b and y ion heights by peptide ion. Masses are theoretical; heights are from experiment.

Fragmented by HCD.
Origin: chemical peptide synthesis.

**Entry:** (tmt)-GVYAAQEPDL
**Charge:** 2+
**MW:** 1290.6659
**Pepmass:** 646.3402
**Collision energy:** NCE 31
peak_mz	Relative intensity	Ion
132.102	20	y(1)
247.129	180	y(2)
287.192	20	b(1)
344.182	999	y(3)
386.260	100	b(2)
473.224	20	y(4)
549.323	130	b(3)
620.361	430	b(4)
691.398	410	b(5)
819.456	470	b(6)
948.499	929	b(7)

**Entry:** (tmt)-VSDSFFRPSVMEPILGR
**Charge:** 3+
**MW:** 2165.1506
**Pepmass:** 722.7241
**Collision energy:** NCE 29
peak_mz	Relative intensity	Ion
175.119	100	y(1)
232.140	30	y(2)
329.239	90	b(1)
416.271	30	b(2)
531.298	709	b(3)
534.787	619	b(7)^2
549.802	60	y(10)^2
555.361	430	y(5)
618.330	50	b(4)
741.884	50	b(11)^2
765.398	120	b(5)
806.406	669	b(12)^2
815.444	70	y(7)
818.437	999	y(14)^2
911.474	200	b(14)^2
912.466	70	b(6)
919.467	140	y(16)^2
968.016	90	b(15)^2
996.527	130	b(16)^2
1098.598	270	y(10)

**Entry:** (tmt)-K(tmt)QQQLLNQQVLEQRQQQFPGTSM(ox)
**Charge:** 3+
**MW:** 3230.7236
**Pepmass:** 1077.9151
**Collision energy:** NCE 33
peak_mz	Relative intensity	Ion
166.053	130	y(1)
253.085	180	y(2)
294.218	10	b(1)^2
354.133	50	y(3)
358.247	10	b(2)^2
411.154	20	y(4)
422.276	40	b(3)^2
486.306	220	b(4)^2
508.207	999	y(5)
542.848	280	b(5)^2
587.428	90	b(1)
599.390	210	b(6)^2
655.276	140	y(6)
656.411	210	b(7)^2
715.487	50	b(2)
720.440	200	b(8)^2
784.470	350	b(9)^2
834.004	190	b(10)^2
843.545	50	b(3)
890.546	70	b(11)^2
955.067	40	b(12)^2
971.604	70	b(4)
1084.688	70	b(5)
1097.147	20	b(14)^2
1161.176	20	b(15)^2
1197.772	70	b(6)
1225.206	70	b(16)^2
1289.235	180	b(17)^2
1311.815	40	b(7)
1362.769	150	b(18)^2
1439.873	20	b(8)

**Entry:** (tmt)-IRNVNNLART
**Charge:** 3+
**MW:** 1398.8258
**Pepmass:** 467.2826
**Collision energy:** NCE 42
peak_mz	Relative intensity	Ion
120.066	140	y(1)
250.181	260	b(2)^2
276.167	80	y(2)
307.203	100	b(3)^2
343.254	230	b(1)
347.204	240	y(3)
356.737	50	b(4)^2
413.758	330	b(5)^2
460.288	120	y(4)
470.780	999	b(6)^2
527.322	170	b(7)^2
562.841	200	b(8)^2
574.331	210	y(5)
688.374	280	y(6)
787.442	70	y(7)
826.510	120	b(5)
901.485	140	y(8)
940.553	270	b(6)

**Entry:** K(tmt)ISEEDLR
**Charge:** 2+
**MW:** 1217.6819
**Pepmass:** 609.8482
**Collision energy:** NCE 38
peak_mz	Relative intensity	Ion
175.119	180	y(1)
288.203	999	y(2)
403.230	30	y(3)
471.349	80	b(2)
532.273	30	y(4)
558.381	30	b(3)
687.424	80	b(4)
748.347	20	y(6)
816.466	30	b(5)
931.493	420	b(6)

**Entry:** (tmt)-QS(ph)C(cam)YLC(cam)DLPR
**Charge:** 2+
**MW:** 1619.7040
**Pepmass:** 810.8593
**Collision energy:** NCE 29
peak_mz	Relative intensity	Ion
175.119	170	y(1)
272.172	270	y(2)
358.229	290	b(1)
385.256	999	y(3)
500.283	60	y(4)
525.227	40	b(2)
660.313	80	y(5)
773.397	70	y(6)
848.321	60	b(4)
936.461	60	y(7)
961.405	60	b(5)
1096.491	180	y(8)
1236.463	180	b(7)
1263.490	30	y(9)
1349.547	50	b(8)

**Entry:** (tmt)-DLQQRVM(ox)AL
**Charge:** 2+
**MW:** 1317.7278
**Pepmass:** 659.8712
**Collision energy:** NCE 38
peak_mz	Relative intensity	Ion
132.102	120	y(1)
203.139	200	y(2)
345.197	999	b(1)
350.174	120	y(3)
435.753	839	b(5)^2
458.281	519	b(2)
485.288	240	b(6)^2
558.805	160	b(7)^2
586.340	879	b(3)
594.324	80	b(8)^2
714.398	320	b(4)
861.461	80	y(7)
974.545	120	y(8)